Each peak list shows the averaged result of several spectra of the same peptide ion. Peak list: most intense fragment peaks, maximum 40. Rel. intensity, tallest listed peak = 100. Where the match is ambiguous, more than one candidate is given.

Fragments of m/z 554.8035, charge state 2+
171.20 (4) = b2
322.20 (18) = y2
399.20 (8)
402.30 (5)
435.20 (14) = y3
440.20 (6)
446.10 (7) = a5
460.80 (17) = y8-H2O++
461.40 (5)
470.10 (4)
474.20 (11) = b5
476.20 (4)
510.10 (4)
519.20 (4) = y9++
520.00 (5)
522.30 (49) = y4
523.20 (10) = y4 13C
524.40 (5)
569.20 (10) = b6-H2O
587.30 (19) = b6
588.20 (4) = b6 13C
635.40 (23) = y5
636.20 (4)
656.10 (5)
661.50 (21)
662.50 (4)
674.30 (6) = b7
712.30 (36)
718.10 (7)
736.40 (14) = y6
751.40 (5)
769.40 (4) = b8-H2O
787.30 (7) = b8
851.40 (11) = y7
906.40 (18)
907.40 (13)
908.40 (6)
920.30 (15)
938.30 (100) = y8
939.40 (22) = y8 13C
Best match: AVSDTLSLFR
Confidence: near certain
Chemical formula: C49H81N13O16
Bond coverage: 8 of 9
Protein: Uncharacterized HTH-type transcriptional regulator YnfL (ynfL, P77559)
Residues: 108-117
Stretches of unproven order: F9-R10

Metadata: Sample species: Escherichia coli. The experiment used CID for fragmentation. MS2 resolution: low (0.5 m/z tolerance).